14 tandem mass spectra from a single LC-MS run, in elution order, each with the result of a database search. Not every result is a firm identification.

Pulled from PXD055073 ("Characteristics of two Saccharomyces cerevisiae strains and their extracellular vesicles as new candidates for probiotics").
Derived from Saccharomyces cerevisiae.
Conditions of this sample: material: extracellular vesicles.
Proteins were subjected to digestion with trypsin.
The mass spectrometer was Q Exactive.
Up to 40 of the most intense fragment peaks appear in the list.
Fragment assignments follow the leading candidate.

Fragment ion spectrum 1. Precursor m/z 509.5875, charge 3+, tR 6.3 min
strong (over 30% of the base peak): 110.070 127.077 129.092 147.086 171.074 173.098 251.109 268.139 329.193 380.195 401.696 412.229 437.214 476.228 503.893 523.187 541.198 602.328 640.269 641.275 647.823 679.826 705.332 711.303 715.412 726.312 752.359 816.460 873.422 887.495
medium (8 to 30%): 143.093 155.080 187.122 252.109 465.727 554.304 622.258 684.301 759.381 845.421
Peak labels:
| m/z | ion |
|---|---|
| 110.070 | imm. H |
| 252.109 | b2 |
| 523.187 | b5-H2O |
| 541.198 | b5 |
| 602.328 | y5 |
| 622.258 | b6-H2O |
| 640.269 | b6 |
| 711.303 | b7 |
| 715.412 | y6 |
| 816.460 | y7 |
| 887.495 | y8 |
Shortlist:
1. HNSN(+0.98)SVATISRPDK (moderate, 75%)
2. HN(+0.98)SNSVATISRPDK (very weak, 10%)
3. anything else (very weak, 15%)
The doubt is over which residue is modified.
Precursor neutral mass: 1525.741 Da

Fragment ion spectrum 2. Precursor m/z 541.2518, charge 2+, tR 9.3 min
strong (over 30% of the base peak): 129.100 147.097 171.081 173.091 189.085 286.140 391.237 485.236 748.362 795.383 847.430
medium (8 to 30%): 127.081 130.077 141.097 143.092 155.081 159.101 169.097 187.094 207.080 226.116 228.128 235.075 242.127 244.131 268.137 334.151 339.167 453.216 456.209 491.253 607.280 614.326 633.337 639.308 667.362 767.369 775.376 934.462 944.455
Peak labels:
| m/z | ion |
|---|---|
| 207.080 | a2 |
| 235.075 | b2 |
| 391.237 | y3 |
| 633.337 | y5 |
| 748.362 | y6 |
| 847.430 | y7 |
| 934.462 | y8 |
Shortlist:
1. M(+15.99)SVN(+0.98)NQPFK (strong, 95%)
Backbone bonds with an ion: 5 of 8
Organism: Saccharomyces cerevisiae
Precursor neutral mass: 1080.489 Da

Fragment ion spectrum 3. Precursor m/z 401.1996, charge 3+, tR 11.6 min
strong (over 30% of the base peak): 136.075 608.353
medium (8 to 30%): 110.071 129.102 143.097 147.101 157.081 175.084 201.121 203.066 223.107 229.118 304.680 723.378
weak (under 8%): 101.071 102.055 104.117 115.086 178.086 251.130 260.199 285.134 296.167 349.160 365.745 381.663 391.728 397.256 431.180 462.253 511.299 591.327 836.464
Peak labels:
| m/z | ion |
|---|---|
| 110.071 | imm. H |
| 129.102 | y1-H2O |
| 136.075 | imm. Y |
| 203.066 | internal-SD |
| 223.107 | a2 |
| 229.118 | internal-DL |
| 260.199 | y2 |
| 296.167 | y5-NH3++ |
| 304.680 | y5++ |
| 349.160 | internal-PNH |
| 397.256 | y3 |
| 431.180 | internal-SDLD |
| 511.299 | y4 |
| 591.327 | y5-NH3 |
| 608.353 | y5 |
| 723.378 | y6 |
| 836.464 | y7 |
Shortlist:
1. YSDLDPNHIK (very strong, 99%)
Backbone bonds with an ion: 6 of 9
Organism: Saccharomyces cerevisiae
Precursor neutral mass: 1200.577 Da

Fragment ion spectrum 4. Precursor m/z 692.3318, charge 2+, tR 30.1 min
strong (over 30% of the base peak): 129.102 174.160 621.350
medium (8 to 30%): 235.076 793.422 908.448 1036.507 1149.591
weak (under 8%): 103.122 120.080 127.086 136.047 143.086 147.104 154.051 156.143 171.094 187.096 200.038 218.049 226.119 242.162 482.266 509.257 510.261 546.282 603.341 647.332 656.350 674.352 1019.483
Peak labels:
| m/z | ion |
|---|---|
| 120.080 | imm. F |
| 235.076 | b2 |
| 793.422 | y7 |
| 908.448 | y8 |
| 1019.483 | y9-NH3 |
| 1036.507 | y9 |
| 1149.591 | y10 |
Shortlist:
1. SM(+15.99)IQN(+0.98)GFEIATR (strong, 90%)
Backbone bonds with an ion: 4 of 11
Organism: Saccharomyces cerevisiae
Precursor neutral mass: 1382.649 Da

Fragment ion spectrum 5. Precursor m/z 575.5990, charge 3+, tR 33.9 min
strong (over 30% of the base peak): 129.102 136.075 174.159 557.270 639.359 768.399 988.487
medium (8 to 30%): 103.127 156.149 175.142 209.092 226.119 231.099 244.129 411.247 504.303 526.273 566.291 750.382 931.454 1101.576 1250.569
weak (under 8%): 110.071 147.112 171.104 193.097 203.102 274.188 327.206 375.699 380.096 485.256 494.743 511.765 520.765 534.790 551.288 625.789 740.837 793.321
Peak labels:
| m/z | ion |
|---|---|
| 110.071 | imm. H |
| 136.075 | imm. Y |
| 203.102 | internal-TE-CO |
| 226.119 | b2-H2O |
| 231.099 | internal-TE |
| 244.129 | b2 |
| 274.188 | y2 |
| 375.699 | y6-H2O++ |
| 380.096 | internal-TEC(+45.99) |
| 411.247 | y3 |
| 494.743 | y8++ |
| 526.273 | y4 |
| 551.288 | y9++ |
| 625.789 | y10++ |
| 639.359 | y5 |
| 740.837 | y12++ |
| 750.382 | y6-H2O |
| 768.399 | y6 |
| 793.321 | b7 |
| 931.454 | y7 |
| 988.487 | y8 |
| 1101.576 | y9 |
| 1250.569 | y10 |
Shortlist:
1. DKTEC(+45.99)LGYELDHVR at M+1 (very strong, 98%)
Backbone bonds with an ion: 10 of 13
Organism: Saccharomyces cerevisiae
Precursor neutral mass: 1723.775 Da (M+1 peak)

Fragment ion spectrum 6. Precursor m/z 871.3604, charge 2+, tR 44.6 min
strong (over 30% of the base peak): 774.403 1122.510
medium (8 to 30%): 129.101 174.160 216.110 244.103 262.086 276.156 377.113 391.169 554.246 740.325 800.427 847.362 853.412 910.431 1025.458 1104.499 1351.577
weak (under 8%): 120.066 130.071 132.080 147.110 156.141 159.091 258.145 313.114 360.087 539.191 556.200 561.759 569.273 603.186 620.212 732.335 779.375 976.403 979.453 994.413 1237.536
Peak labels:
| m/z | ion |
|---|---|
| 129.101 | y1-H2O |
| 159.091 | imm. W |
| 216.110 | a2 |
| 258.145 | y2-H2O |
| 262.086 | internal-M(+15.99)N |
| 276.156 | y2 |
| 377.113 | internal-M(+15.99)ND |
| 554.246 | y4 |
| 561.759 | y9++ |
| 569.273 | internal-PN(+0.98)GLW |
| 603.186 | b5-NH3 |
| 620.212 | b5 |
| 732.335 | internal-PN(+0.98)GLWY |
| 740.325 | y5 |
| 853.412 | y6 |
| 910.431 | y7 |
| 1025.458 | y8 |
| 1104.499 | y9-H2O |
| 1122.510 | y9 |
| 1237.536 | y10 |
| 1351.577 | y11 |
Shortlist:
1. GWM(+15.99)NDPN(+0.98)GLWYDEK (very strong, 99%)
Backbone bonds with an ion: 9 of 13
Organism: Saccharomyces cerevisiae
Precursor neutral mass: 1740.706 Da

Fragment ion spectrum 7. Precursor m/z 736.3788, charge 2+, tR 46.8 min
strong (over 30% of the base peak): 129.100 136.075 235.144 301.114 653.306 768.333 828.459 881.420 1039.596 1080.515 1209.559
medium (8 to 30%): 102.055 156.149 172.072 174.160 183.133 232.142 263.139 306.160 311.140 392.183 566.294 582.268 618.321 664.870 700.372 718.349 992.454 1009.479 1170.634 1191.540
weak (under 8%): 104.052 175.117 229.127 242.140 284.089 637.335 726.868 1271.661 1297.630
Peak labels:
| m/z | ion |
|---|---|
| 102.055 | imm. E |
| 104.052 | imm. M |
| 172.072 | b2 |
| 175.117 | y1 |
| 232.142 | y2 |
| 284.089 | b3-NH3 |
| 301.114 | b3 |
| 618.321 | y6 |
| 726.868 | parent-NH3++ |
| 828.459 | y8 |
Shortlist:
1. NGEMPLPITVADGR at M+2 (strong, 90%)
Backbone bonds with an ion: 6 of 13
Organism: Saccharomyces cerevisiae
Precursor neutral mass: 1470.743 Da (M+2 peak)

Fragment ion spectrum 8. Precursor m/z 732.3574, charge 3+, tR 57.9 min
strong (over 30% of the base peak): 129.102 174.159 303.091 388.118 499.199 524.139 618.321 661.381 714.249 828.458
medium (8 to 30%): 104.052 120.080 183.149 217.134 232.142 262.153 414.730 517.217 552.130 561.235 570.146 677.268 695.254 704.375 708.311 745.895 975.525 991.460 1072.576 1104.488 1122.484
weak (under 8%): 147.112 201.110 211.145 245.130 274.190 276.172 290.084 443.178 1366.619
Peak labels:
| m/z | ion |
|---|---|
| 104.052 | imm. M |
| 120.080 | imm. F |
| 232.142 | y2 |
| 414.730 | y8++ |
| 618.321 | y6 |
| 828.458 | y8 |
| 975.525 | y9 |
| 1072.576 | y10 |
| 1104.488 | b10-H2O |
| 1122.484 | b10 |
| 1366.619 | b12 |
Shortlist:
1. EADVFKN(+0.98)GEMPFPITVADGR at M+1 (strong, 85%)
2. anything else (very weak, 15%)
Backbone bonds with an ion: 5 of 19
Organism: Saccharomyces cerevisiae
Precursor neutral mass: 2194.050 Da (M+1 peak)

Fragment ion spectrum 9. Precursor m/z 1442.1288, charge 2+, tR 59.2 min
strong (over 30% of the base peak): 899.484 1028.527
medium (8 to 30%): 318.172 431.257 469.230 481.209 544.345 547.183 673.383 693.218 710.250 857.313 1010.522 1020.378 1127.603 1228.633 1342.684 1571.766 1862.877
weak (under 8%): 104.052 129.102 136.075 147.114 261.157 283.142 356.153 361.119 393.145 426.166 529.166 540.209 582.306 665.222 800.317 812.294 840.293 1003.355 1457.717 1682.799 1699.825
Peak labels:
| m/z | ion |
|---|---|
| 104.052 | imm. M |
| 129.102 | y1-H2O |
| 136.075 | imm. Y |
| 147.114 | y1 |
| 261.157 | y2 |
| 318.172 | y3 |
| 361.119 | internal-MND |
| 426.166 | internal-DYF |
| 431.257 | y4 |
| 469.230 | internal-PEEI |
| 529.166 | b5-H2O |
| 540.209 | internal-NDYF |
| 544.345 | y5 |
| 547.183 | b5 |
| 673.383 | y6 |
| 693.218 | b6-NH3 |
| 710.250 | b6 |
| 840.293 | b7-NH3 |
| 857.313 | b7 |
| 899.484 | y8 |
| 1003.355 | b8-NH3 |
| 1010.522 | y9-H2O |
| 1020.378 | b8 |
| 1028.527 | y9 |
| 1127.603 | y10 |
| 1228.633 | y11 |
| 1342.684 | y12 |
| 1457.717 | y13 |
| 1571.766 | y14 |
| 1682.799 | y15-NH3 |
| 1699.825 | y15 |
| 1862.877 | y16 |
Shortlist:
1. DAMNDYFYYQNDNTVEPEEIIGNK at M+1 (very strong, 99%)
Backbone bonds with an ion: 18 of 23
Organism: Saccharomyces cerevisiae
Precursor neutral mass: 2882.243 Da (M+1 peak)

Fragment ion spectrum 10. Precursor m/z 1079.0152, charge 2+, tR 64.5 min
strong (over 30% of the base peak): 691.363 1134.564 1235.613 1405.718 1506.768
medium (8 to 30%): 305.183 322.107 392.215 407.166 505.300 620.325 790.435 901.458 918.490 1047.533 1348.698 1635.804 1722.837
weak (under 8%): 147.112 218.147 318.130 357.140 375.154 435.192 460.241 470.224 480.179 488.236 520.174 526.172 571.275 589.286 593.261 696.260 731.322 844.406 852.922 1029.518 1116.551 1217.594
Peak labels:
| m/z | ion |
|---|---|
| 147.112 | y1 |
| 305.183 | y3 |
| 318.130 | internal-SET |
| 322.107 | b3 |
| 375.154 | internal-SETG |
| 392.215 | y4 |
| 435.192 | b4 |
| 505.300 | y5 |
| 620.325 | y6 |
| 691.363 | y7 |
| 790.435 | y8 |
| 852.922 | y17-H2O++ |
| 901.458 | y9-NH3 |
| 918.490 | y9 |
| 1029.518 | y10-H2O |
| 1047.533 | y10 |
| 1116.551 | y11-H2O |
| 1134.564 | y11 |
| 1217.594 | y12-H2O |
| 1235.613 | y12 |
| 1348.698 | y13 |
| 1405.718 | y14 |
| 1506.768 | y15 |
| 1635.804 | y16 |
| 1722.837 | y17 |
Shortlist:
1. GC(+47.98)IISETGITSEQVADISSAK (strong, 85%)
2. anything else (very weak, 15%)
Backbone bonds with an ion: 17 of 20
Organism: Saccharomyces cerevisiae
Precursor neutral mass: 2156.016 Da

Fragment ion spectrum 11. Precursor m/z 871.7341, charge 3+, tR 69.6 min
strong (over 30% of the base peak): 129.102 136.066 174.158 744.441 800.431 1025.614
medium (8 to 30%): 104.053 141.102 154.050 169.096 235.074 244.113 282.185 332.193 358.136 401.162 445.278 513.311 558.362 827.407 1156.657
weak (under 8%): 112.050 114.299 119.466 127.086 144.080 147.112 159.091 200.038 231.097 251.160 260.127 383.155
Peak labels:
| m/z | ion |
|---|---|
| 104.053 | imm. M |
| 129.102 | y1-H2O |
| 141.102 | internal-PA-CO |
| 147.112 | y1 |
| 159.091 | imm. W |
| 169.096 | internal-PA |
| 235.074 | b2 |
| 332.193 | y3 |
| 358.136 | internal-NQD |
| 445.278 | y4 |
| 513.311 | y9++ |
| 558.362 | y5 |
| 744.441 | y6 |
| 1025.614 | y9 |
| 1156.657 | y10 |
Shortlist:
1. SM(+15.99)PSDTSGSAYNQDMPAIWLLNAK (strong, 90%)
Backbone bonds with an ion: 8 of 23
Organism: Saccharomyces cerevisiae
Precursor neutral mass: 2612.180 Da

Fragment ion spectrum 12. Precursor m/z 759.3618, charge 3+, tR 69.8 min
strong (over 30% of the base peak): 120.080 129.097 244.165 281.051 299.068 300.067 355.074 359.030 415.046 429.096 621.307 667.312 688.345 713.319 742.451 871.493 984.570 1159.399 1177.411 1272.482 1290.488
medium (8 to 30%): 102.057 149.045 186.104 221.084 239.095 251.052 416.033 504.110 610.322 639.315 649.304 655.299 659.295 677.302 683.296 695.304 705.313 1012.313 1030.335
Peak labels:
| m/z | ion |
|---|---|
| 120.080 | imm. F |
| 244.165 | y2 |
| 251.052 | a2 |
| 683.296 | internal-PDHWF |
| 742.451 | y7 |
| 871.493 | y8 |
| 984.570 | y9 |
| 1012.313 | b8-H2O |
| 1030.335 | b8 |
| 1159.399 | b9-H2O |
| 1177.411 | b9 |
| 1272.482 | b10-H2O |
| 1290.488 | b10 |
Shortlist:
1. EC(+45.99)TDPDHWFIIEGQLSIPK at M+2 (strong, 90%)
Backbone bonds with an ion: 6 of 18
Organism: Saccharomyces cerevisiae
Precursor neutral mass: 2275.064 Da (M+2 peak)

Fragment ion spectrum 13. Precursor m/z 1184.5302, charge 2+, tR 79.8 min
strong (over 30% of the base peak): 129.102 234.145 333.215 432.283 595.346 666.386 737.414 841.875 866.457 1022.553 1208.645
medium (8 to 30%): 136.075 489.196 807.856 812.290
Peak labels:
| m/z | ion |
|---|---|
| 129.102 | y1-H2O |
| 136.075 | imm. Y |
| 234.145 | y2 |
| 333.215 | y3 |
| 432.283 | y4 |
| 489.196 | b5 |
| 595.346 | y5 |
| 666.386 | y6 |
| 737.414 | y7 |
| 866.457 | y8 |
| 1022.553 | y10 |
| 1208.645 | y11 |
Shortlist:
1. SNTDADYLC(+45.99)EWGVEAAYVVSK at M+2 (strong, 90%)
Backbone bonds with an ion: 10 of 20
Organism: Saccharomyces cerevisiae
Precursor neutral mass: 2367.046 Da (M+2 peak)

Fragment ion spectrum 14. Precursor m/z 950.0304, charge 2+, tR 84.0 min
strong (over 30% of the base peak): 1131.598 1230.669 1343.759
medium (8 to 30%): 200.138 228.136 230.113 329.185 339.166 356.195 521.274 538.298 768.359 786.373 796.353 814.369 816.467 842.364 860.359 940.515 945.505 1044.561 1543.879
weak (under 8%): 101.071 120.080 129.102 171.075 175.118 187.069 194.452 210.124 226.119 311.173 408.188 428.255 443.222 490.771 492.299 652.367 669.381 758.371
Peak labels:
| m/z | ion |
|---|---|
| 101.071 | a1 |
| 175.118 | y1 |
| 200.138 | a2 |
| 210.124 | b2-H2O |
| 228.136 | b2 |
| 311.173 | internal-QSL-H2O |
| 329.185 | internal-QSL |
| 339.166 | b3-NH3 |
| 356.195 | b3 |
| 443.222 | b4 |
| 538.298 | b5-H2O |
| 652.367 | b6-NH3 |
| 669.381 | b6 |
| 816.467 | y7 |
| 945.505 | y8 |
| 1044.561 | y9 |
| 1131.598 | y10 |
| 1230.669 | y11 |
| 1343.759 | y12 |
| 1543.879 | y14 |
Shortlist:
1. QVQSLIVSVESQLAEIR (very strong, 99%)
Backbone bonds with an ion: 10 of 16
Precursor neutral mass: 1898.046 Da